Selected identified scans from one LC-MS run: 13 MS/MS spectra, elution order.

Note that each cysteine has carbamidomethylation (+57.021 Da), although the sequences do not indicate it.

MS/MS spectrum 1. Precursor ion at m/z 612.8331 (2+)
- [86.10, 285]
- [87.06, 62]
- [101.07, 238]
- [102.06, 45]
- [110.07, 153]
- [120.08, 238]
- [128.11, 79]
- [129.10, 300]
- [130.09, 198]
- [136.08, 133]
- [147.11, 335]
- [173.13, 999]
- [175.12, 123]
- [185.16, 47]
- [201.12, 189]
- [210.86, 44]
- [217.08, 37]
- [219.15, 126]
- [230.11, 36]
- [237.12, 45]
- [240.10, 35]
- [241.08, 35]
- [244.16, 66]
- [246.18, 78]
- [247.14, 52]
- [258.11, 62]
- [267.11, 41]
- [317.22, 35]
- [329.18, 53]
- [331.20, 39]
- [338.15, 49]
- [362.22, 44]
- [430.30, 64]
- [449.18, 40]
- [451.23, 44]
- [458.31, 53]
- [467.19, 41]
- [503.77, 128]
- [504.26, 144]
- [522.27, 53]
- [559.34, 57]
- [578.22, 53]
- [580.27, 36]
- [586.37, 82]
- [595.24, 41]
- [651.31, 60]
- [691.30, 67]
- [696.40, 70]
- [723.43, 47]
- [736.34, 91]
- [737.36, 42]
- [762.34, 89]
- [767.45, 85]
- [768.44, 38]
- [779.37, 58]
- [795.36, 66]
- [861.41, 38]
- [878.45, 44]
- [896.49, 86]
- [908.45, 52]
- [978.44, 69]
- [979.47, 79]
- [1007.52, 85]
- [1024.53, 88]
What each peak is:
immonium L/I 86.10
immonium Q 101.07
immonium E 102.06
immonium H 110.07
y1-H2O 129.10
y1-NH3 130.09
y1 147.11
a2 173.13
b2 201.12
int(QE-CO) 230.11
int(QE-H2O) 240.10
y2 246.18
int(QE) 258.11
int(HE) 267.11
y3 317.22
b3 329.18
int(EAH) 338.15
y4 430.30
int(EAHE) 467.19
y9-H2O++ 503.77
y9-NH3++ 504.26
y5 559.34
y6 696.40
y7 767.45
b7 795.36
y8 896.49
b8 908.45
b9 979.47
y9-NH3 1007.52
y9 1024.53
Assignment: SIQEAHELAVK 0.99
Formula: C53H89N15O18
Error: +0.5 ppm
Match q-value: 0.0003
Observed mass: 1223.652 Da

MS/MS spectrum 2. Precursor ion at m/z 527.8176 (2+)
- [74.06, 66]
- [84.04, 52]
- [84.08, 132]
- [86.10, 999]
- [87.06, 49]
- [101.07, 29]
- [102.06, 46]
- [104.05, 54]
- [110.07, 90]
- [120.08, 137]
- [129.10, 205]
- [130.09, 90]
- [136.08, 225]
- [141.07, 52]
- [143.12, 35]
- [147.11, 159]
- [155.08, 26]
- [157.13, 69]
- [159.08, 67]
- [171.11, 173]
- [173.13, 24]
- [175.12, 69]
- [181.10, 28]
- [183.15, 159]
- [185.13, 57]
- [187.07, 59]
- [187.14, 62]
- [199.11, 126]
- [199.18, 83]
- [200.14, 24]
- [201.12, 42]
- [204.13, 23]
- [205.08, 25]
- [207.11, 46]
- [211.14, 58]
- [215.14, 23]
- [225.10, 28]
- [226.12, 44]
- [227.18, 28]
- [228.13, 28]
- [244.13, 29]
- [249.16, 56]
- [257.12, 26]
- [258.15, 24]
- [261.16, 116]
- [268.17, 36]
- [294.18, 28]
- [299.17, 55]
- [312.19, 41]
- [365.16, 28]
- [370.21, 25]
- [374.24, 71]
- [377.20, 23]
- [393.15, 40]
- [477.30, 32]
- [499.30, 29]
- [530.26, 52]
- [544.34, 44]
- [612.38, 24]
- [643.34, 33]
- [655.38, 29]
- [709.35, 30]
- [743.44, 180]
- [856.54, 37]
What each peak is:
a1 74.06
immonium Q-NH3 84.04
immonium K-NH3 84.08
immonium L/I 86.10
immonium N 87.06
immonium Q 101.07
y1-H2O 129.10
y1-NH3 130.09
y1 147.11
int(IA-CO) 157.13
a2 171.11
b2-H2O 181.10
int(PI-CO) 183.15
int(IA) 185.13
b2 199.11
int(LL-CO) 199.18
int(LN-CO) 200.14
int(PI) 211.14
int(LL) 227.18
int(LN) 228.13
y2-NH3 244.13
int(AQG) 257.12
y2 261.16
b3-H2O 294.18
int(QGL) 299.17
b3 312.19
y3 374.24
y5 544.34
y6-NH3 655.38
y7 743.44
Assignment: TPIAQGLLNK 0.99
Formula: C47H83N13O14
Error: +2.3 ppm
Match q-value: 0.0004
Observed mass: 1053.621 Da

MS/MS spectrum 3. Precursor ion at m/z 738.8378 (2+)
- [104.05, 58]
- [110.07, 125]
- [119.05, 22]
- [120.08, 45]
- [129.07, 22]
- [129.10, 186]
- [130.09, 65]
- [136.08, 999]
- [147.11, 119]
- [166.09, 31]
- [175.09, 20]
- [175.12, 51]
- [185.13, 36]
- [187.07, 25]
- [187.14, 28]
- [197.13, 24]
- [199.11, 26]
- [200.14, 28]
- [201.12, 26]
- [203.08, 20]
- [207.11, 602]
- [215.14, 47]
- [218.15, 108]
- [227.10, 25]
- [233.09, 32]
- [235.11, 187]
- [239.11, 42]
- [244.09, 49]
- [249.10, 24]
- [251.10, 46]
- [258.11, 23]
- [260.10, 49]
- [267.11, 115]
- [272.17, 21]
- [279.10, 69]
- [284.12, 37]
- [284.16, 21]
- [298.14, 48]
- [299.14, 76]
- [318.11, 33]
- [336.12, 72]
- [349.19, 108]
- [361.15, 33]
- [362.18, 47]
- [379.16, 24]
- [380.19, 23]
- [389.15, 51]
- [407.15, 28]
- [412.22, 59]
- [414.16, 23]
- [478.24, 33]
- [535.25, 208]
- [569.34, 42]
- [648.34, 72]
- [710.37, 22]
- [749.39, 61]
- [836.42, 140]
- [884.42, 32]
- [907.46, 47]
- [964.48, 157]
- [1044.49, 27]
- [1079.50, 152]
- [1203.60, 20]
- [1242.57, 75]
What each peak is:
immonium M 104.05
int(GA) 129.07
y1-H2O 129.10
y1-NH3 130.09
immonium Y 136.08
y1 147.11
int(MA-CO) 175.09
int(GE) 187.07
int(TI-CO) 187.14
int(TI-H2O) 197.13
y2-H2O 200.14
y2-NH3 201.12
int(MA) 203.08
a2 207.11
int(TI) 215.14
y2 218.15
b2 235.11
int(DGA) 244.09
int(YD-CO) 251.10
int(YD) 279.10
int(GEM) 318.11
int(YDG) 336.12
y3 349.19
int(GEMA) 389.15
int(YDGA) 407.15
y5 535.25
y6 648.34
y7 749.39
y8 836.42
y9 907.46
y10 964.48
y11 1079.50
y12 1242.57
Assignment: AYYDGASTIGEMAK 0.99
Formula: C64H97N15O23S
Error: +0.5 ppm
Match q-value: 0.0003
Observed mass: 1475.661 Da

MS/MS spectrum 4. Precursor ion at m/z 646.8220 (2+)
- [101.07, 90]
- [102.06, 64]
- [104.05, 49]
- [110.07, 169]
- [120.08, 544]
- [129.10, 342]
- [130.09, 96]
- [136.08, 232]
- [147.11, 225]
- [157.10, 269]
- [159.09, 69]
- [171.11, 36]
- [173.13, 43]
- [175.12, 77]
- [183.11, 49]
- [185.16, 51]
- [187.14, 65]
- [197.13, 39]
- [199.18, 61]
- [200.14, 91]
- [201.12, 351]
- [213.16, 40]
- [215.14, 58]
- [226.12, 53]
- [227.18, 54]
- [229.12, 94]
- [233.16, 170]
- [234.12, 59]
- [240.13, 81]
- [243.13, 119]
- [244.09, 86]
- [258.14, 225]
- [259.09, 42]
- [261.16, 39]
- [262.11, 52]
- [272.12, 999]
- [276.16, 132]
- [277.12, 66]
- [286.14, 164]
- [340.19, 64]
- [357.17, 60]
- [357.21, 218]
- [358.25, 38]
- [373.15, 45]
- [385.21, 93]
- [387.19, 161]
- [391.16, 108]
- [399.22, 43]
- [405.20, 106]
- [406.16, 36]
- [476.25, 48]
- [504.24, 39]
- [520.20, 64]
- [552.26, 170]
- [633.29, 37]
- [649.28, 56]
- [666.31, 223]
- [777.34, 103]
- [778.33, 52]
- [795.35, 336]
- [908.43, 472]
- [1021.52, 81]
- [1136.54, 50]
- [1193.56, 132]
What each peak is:
immonium E 102.06
immonium F 120.08
a2 129.10
y1-NH3 130.09
y1 147.11
b2 157.10
int(IL-CO) 199.18
int(DI-CO) 201.12
int(LE-CO) 215.14
int(IL) 227.18
int(DI) 229.12
int(LE) 243.13
int(EN) 244.09
y2-H2O 258.14
int(EE) 259.09
b3 272.12
y2 276.16
int(FE) 277.12
int(GDI) 286.14
int(LEN) 357.17
a4 357.21
int(ENF-H2O) 373.15
b4 385.21
y3-H2O 387.19
int(ENF) 391.16
int(GDIL) 399.22
y3 405.20
int(FEE) 406.16
int(LENF) 504.24
int(ENFE) 520.20
y4 552.26
y5-NH3 649.28
y5 666.31
y6-H2O 777.34
y6 795.35
y7 908.43
y8 1021.52
y9 1136.54
y10 1193.56
Assignment: VGDILENFEEK 0.99
Formula: C57H89N13O21
Error: -0.1 ppm
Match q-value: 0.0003
Observed mass: 1291.629 Da

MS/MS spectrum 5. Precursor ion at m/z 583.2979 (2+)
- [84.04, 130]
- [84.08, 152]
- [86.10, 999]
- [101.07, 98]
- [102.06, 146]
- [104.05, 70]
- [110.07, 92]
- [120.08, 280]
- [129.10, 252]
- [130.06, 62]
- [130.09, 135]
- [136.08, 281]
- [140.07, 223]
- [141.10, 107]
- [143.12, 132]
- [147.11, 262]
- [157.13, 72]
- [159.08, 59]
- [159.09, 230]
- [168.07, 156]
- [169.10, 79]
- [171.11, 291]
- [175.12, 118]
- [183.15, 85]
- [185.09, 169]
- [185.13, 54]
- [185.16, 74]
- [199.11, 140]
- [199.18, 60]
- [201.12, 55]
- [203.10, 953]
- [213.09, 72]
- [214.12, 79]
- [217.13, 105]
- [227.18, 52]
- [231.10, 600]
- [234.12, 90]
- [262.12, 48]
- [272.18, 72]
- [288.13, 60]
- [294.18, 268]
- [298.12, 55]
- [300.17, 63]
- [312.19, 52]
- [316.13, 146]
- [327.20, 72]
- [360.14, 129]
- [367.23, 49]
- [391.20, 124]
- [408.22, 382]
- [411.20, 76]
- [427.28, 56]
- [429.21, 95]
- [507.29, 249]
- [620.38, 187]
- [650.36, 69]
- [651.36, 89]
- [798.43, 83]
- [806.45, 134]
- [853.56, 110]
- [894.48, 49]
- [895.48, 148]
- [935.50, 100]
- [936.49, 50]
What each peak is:
immonium E-H2O 84.04
immonium K-NH3 84.08
immonium L/I 86.10
immonium E 102.06
immonium F 120.08
y1-H2O 129.10
y1-NH3 130.09
y1 147.11
immonium W 159.09
a2 203.10
b2-H2O 213.09
int(VN) 214.12
b2 231.10
int(NF-CO) 234.12
int(NF) 262.12
int(WL-CO) 272.18
int(EW-CO) 288.13
y2 294.18
int(WL) 300.17
int(EW) 316.13
int(LVN) 327.20
b3 360.14
y3-NH3 391.20
y3 408.22
int(EWL-H2O) 411.20
int(EWL) 429.21
y4 507.29
y5 620.38
y6 806.45
y7 935.50
Assignment: TEEWLVNFK 0.99
Formula: C55H80N12O16
Error: -0.2 ppm
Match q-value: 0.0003
Observed mass: 1164.581 Da

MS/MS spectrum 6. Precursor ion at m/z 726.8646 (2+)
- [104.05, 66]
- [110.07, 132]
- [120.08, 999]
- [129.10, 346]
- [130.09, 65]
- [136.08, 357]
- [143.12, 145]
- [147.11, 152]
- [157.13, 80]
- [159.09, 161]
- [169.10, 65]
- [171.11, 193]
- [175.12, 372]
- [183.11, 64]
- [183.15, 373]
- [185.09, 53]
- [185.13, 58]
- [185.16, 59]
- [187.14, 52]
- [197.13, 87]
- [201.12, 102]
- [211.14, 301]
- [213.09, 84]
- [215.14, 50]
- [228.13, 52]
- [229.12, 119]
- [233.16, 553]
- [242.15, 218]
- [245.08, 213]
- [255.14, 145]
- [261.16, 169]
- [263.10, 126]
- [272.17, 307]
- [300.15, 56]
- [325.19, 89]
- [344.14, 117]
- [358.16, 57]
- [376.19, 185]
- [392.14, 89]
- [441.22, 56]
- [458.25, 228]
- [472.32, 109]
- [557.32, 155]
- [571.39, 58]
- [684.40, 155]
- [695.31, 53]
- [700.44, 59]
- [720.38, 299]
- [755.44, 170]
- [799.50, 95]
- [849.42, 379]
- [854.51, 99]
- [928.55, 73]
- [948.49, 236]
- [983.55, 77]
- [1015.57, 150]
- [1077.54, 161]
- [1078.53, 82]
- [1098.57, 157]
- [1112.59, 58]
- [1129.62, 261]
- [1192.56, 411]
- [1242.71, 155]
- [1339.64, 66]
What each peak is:
immonium F 120.08
immonium Y 136.08
immonium W 159.09
y1 175.12
int(EV-CO) 201.12
int(EV) 229.12
a2 233.16
int(DE) 245.08
y2-NH3 255.14
b2 261.16
int(FD) 263.10
y2 272.17
int(DEV) 344.14
int(EVE) 358.16
b3 376.19
int(FDE) 392.14
y3-NH3 441.22
y3 458.25
y4 557.32
y5 720.38
y6 849.42
y7 948.49
y8 1077.54
y9 1192.56
y10 1339.64
Assignment: LFDEVEYVWPR 0.99
Formula: C70H97N15O19
Error: +4.2 ppm
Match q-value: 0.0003
Observed mass: 1451.715 Da

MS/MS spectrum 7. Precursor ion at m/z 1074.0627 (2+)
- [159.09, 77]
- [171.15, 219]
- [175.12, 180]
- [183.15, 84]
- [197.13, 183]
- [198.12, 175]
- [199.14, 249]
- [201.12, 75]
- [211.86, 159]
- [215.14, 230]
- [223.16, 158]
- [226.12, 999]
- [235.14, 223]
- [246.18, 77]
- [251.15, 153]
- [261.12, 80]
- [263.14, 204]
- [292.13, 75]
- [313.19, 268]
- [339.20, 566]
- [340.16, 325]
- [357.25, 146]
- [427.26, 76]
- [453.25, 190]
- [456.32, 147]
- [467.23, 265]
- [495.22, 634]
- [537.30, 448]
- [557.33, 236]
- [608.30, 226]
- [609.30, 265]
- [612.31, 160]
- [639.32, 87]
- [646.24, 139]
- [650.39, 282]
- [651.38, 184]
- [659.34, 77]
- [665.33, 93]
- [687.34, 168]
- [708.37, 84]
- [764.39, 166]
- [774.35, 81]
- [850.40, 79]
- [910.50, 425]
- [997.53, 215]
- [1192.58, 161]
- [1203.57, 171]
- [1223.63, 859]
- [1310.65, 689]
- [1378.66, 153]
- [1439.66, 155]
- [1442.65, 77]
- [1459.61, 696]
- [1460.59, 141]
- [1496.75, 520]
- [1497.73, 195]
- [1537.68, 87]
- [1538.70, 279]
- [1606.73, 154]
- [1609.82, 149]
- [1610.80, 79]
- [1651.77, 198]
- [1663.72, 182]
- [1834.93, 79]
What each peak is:
immonium W 159.09
a2 171.15
b2 199.14
y2 246.18
b3 313.19
int(PQL) 339.20
int(NPQ) 340.16
int(NPQL) 453.25
y4 537.30
y10++ 612.31
y5 650.39
b6 651.38
int(PYLYQ) 665.33
int(PESPYL) 687.34
int(PYLYQV) 764.39
y7 910.50
y8 997.53
y10 1223.63
y11 1310.65
y12 1496.75
b13 1497.73
y13 1609.82
b14 1610.80
y15 1834.93
Assignment: VVNPQLWSPESPYLYQVK 0.99
Formula: C102H151N23O28
Error: +0.4 ppm
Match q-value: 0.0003
Observed mass: 2146.111 Da

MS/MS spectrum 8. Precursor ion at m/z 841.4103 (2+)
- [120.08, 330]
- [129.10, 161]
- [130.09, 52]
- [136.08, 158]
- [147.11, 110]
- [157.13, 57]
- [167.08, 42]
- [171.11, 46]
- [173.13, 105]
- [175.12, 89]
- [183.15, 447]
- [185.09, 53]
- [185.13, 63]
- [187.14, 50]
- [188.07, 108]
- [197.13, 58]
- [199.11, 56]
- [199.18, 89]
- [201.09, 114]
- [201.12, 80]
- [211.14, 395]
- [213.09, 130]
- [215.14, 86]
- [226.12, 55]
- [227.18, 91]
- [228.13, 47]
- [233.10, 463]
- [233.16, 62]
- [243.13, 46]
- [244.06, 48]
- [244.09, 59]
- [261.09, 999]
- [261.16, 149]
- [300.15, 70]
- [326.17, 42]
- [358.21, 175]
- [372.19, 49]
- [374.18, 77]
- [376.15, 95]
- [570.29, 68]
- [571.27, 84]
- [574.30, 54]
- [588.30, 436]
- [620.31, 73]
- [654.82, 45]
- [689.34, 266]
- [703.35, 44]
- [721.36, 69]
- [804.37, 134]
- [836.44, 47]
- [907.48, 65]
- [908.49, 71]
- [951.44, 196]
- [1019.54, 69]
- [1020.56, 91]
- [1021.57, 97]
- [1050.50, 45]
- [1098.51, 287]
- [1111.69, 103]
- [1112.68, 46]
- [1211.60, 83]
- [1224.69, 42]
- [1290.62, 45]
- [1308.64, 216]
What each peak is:
immonium F 120.08
y1-H2O 129.10
y1-NH3 130.09
y1 147.11
int(TP-CO) 171.11
int(IP-CO) 183.15
int(TP) 199.11
int(IP) 211.14
int(EI-CO) 215.14
a2 233.10
int(EI) 243.13
int(EN) 244.09
b2 261.09
y2 261.16
int(TPT) 300.15
int(PLF) 358.21
y3-H2O 372.19
b3 374.18
y5-H2O 570.29
y5-NH3 571.27
y5 588.30
int(PLFFD) 620.31
y11++ 654.82
y6 689.34
y7 804.37
y8 951.44
y9 1098.51
y10 1211.60
y11 1308.64
Assignment: MEIPLFFDTPTENK 0.99
Formula: C77H116N16O24S
Error: -0.5 ppm
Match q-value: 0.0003
Observed mass: 1680.806 Da

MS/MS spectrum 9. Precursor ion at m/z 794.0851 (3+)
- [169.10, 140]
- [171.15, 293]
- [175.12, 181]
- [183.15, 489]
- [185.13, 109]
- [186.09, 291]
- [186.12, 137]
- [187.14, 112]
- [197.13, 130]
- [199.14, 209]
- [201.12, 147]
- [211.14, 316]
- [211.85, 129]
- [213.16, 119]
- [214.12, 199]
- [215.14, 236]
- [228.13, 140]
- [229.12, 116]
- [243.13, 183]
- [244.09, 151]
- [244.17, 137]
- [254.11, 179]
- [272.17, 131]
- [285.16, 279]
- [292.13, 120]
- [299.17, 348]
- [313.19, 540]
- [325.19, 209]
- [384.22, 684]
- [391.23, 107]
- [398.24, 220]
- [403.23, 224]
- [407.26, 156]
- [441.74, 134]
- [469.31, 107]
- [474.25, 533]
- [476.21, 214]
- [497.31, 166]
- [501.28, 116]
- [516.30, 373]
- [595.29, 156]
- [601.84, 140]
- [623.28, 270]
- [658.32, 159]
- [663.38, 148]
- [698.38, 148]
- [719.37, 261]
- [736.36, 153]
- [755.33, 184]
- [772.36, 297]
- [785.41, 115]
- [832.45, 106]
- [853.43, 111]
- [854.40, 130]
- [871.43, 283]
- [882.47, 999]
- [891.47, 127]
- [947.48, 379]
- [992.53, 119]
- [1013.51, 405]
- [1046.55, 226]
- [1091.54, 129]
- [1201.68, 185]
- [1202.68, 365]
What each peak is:
a2 171.15
b2 199.14
int(VNA) 285.16
int(NAI) 299.17
b3 313.19
int(PLN) 325.19
b4 384.22
int(VNAI) 398.24
y3 407.26
y7++ 441.74
a5 469.31
int(PSYQ) 476.21
b5 497.31
int(PSYQF) 623.28
int(PLNGFE) 658.32
y5 698.38
int(PSYQFI) 736.36
y6 785.41
y7 882.47
y8 1013.51
y19++ 1091.54
Assignment: VVNAIPLNGFENVMPSYQFIK 0.90
Formula: C111H170N26O30S
Error: +1.6 ppm
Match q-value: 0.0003
Observed mass: 2379.233 Da

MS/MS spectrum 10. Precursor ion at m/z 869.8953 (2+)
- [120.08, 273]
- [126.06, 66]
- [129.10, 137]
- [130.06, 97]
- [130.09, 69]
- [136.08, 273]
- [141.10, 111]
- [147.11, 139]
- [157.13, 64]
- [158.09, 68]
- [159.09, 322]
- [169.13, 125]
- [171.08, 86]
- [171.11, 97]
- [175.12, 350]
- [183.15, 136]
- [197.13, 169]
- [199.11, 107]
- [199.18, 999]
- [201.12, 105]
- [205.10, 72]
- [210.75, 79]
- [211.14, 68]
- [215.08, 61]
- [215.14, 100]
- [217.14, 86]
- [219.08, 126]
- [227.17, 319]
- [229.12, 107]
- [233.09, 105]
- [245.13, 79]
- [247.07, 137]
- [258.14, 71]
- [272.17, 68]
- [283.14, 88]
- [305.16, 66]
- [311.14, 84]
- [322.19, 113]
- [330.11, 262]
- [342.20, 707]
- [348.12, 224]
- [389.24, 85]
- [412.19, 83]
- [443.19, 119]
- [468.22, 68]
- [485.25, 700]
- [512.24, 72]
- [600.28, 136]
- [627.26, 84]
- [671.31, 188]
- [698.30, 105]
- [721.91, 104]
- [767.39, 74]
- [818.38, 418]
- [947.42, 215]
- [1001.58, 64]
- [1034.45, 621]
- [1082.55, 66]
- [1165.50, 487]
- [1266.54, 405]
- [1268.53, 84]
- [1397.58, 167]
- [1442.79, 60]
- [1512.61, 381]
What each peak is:
immonium F 120.08
immonium Y 136.08
y1-NH3 158.09
y1 175.12
a2 199.18
int(ID-CO) 201.12
int(MT-CO) 205.10
int(MT-H2O) 215.08
int(MS) 219.08
b2 227.17
int(ID) 229.12
int(MT) 233.09
int(DM) 247.07
y2-NH3 305.16
y2 322.19
int(DMT-H2O) 330.11
b3 342.20
int(DMT) 348.12
y3-NH3 468.22
y3 485.25
y4 600.28
y5 671.31
y6 818.38
y7 947.42
y8 1034.45
y9 1165.50
y10 1266.54
y11 1397.58
y12 1512.61
Assignment: LIDMTMSEFADYFR 0.99
Formula: C78H115N17O24S2
Error: +1.0 ppm
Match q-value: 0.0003
Observed mass: 1737.776 Da

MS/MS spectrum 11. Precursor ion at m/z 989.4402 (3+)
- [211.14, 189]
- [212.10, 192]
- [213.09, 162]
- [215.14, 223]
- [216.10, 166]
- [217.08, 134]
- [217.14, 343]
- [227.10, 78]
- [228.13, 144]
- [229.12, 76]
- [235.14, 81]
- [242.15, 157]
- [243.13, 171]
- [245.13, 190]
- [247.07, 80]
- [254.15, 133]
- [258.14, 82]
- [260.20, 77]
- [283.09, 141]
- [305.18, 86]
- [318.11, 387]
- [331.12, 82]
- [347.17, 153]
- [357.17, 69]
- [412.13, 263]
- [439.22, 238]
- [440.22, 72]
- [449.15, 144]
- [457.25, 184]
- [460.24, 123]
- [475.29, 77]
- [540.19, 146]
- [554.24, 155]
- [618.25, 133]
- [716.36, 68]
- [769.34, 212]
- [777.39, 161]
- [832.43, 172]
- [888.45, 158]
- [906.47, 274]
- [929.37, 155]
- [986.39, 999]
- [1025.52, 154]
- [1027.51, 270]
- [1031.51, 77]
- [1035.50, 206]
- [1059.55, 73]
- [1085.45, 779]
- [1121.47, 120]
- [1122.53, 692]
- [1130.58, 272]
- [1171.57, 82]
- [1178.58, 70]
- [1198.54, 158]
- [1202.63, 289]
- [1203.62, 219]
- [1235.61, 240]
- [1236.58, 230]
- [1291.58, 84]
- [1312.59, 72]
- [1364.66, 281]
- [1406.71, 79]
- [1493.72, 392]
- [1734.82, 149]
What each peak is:
y2-H2O 258.14
b3 318.11
int(DTN) 331.12
y3 439.22
b4 449.15
y4 554.24
y6 769.34
y7 929.37
y8 986.39
y9 1085.45
b10 1121.47
y10 1198.54
b12 1291.58
y11 1312.59
Assignment: AMDMMQTAQLLGFDTNIVGCTNDYEK 0.90
Formula: C124H196N32O44S4
Error: +0.7 ppm
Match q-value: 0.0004
Observed mass: 2965.299 Da

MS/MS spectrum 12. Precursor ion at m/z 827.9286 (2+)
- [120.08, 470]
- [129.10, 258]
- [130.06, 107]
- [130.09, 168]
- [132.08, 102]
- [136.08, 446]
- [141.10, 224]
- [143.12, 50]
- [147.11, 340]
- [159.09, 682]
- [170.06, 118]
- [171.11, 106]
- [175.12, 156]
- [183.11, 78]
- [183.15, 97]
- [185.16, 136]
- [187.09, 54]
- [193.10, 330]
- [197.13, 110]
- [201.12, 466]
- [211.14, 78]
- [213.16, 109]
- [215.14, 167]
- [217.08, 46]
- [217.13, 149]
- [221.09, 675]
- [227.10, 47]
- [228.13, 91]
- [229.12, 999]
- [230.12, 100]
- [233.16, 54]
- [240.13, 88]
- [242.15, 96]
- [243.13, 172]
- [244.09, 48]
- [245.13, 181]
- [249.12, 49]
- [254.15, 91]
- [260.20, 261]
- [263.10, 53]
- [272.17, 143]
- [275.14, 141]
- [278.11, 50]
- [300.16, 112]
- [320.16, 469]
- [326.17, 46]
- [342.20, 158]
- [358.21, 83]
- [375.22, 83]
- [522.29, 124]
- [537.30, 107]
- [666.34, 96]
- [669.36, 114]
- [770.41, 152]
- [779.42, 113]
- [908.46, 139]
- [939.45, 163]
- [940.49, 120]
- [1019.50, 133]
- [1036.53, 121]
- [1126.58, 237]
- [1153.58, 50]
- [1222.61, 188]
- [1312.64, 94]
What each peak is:
y1-H2O 129.10
y1-NH3 130.09
immonium Y 136.08
y1 147.11
immonium W 159.09
a2 193.10
b2 221.09
y2 260.20
b3 320.16
y4 537.30
y5 666.34
y6 779.42
y7 908.46
y8-NH3 1019.50
y8 1036.53
y9 1222.61
Assignment: GYVIWQELENYIK 0.99
Formula: C79H115N17O22
Error: +1.4 ppm
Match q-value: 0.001
Observed mass: 1653.843 Da

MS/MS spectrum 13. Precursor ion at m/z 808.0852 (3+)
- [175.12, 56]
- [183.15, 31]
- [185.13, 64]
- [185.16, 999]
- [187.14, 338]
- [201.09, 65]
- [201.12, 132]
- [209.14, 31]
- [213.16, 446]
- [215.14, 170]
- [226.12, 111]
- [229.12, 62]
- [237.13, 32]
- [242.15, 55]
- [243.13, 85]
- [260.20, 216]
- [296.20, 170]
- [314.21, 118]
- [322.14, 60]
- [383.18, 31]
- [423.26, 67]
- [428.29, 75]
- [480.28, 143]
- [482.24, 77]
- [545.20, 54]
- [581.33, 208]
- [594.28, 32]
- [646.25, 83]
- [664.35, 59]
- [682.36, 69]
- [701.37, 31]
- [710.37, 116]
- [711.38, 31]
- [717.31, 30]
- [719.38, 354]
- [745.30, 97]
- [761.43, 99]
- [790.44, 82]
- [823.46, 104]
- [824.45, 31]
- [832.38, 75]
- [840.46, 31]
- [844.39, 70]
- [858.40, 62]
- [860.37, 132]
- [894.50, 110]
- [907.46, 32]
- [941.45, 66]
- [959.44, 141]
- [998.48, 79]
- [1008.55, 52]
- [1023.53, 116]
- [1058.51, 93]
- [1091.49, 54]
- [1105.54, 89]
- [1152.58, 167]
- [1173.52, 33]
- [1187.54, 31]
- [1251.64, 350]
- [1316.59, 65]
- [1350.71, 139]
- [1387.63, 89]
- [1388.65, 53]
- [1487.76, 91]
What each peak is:
int(AL) 185.13
a2 185.16
int(TL-CO) 187.14
int(EA) 201.09
int(VT) 201.12
int(HV-CO) 209.14
b2 213.16
int(TL) 215.14
int(VE) 229.12
int(HV) 237.13
int(LE) 243.13
y2 260.20
b3-H2O 296.20
b3 314.21
int(TGY) 322.14
y3 423.26
y4 480.28
int(DYEH) 545.20
y5 581.33
y6 710.37
y7 823.46
y8 894.50
y17++ 998.48
y9 1023.53
y19++ 1105.54
y10 1152.58
y11 1251.64
y12 1350.71
y13 1487.76
Assignment: LVTLTDYEHVVEEALETGYIK 0.99
Formula: C110H172N24O37
Error: +0.9 ppm
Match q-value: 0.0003
Observed mass: 2421.234 Da

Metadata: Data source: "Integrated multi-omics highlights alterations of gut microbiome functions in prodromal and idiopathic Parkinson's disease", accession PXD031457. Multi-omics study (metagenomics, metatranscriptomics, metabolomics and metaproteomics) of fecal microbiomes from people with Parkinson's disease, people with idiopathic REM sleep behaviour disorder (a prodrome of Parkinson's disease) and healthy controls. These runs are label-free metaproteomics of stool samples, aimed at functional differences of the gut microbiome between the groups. Conditions of this sample: organism: human gut metagenome; material: feces. Digestion: trypsin. Run on Q Exactive HF.